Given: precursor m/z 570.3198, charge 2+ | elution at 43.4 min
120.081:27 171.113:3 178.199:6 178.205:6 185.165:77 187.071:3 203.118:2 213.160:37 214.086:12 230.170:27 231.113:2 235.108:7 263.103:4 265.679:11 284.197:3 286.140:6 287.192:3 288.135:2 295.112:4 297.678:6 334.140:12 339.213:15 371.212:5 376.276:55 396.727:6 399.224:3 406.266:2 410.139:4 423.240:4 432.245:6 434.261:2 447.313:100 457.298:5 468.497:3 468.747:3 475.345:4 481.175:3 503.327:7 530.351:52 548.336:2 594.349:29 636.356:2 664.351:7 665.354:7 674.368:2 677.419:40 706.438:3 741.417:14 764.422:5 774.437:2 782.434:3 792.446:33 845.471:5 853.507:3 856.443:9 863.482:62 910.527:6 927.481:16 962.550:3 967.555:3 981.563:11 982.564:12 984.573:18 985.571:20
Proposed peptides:
#1 LVADFM[Oxidation]AK[TMT6plex] (0.99)
Chemical formula: C49[13C]4H87N10[15N]O14S
Calculated mass: 1138.6259 Da
Error: -0.8 ppm
Matched intensity: 76%
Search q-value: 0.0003
Organism: Mus musculus
Measured neutral mass: 1138.625 Da
Peak labels:
imm. F: 120.081
internal-VA: 171.113
a2: 185.165
internal-AD: 187.071
b2: 213.160
whole tag: 230.170
internal-DF-CO: 235.108
internal-DF: 263.103
b3: 284.197
internal-VAD: 286.140
internal-FM[Oxidation]: 295.112
internal-ADF: 334.140
y4-CH4SO++: 339.213
y4++: 371.212
y1: 376.276
b4: 399.224
internal-DFM[Oxidation]: 410.139
y2: 447.313
internal-ADFM[Oxidation]: 481.175
y3-CH4SO: 530.351
y3: 594.349
y4-CH4SO: 677.419
y4: 741.417
y5-CH4SO: 792.446
y5: 856.443
y6-CH4SO: 863.482
y6: 927.481
y7-CH4SO: 962.550

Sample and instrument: Source organism: Mus musculus. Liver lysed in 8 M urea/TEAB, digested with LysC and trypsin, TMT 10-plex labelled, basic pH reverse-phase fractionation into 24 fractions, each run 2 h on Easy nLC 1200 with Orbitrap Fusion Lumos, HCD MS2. The proteins underwent trypsin digestion. The spectra come from Orbitrap Fusion Lumos, and fragmentation was by HCD.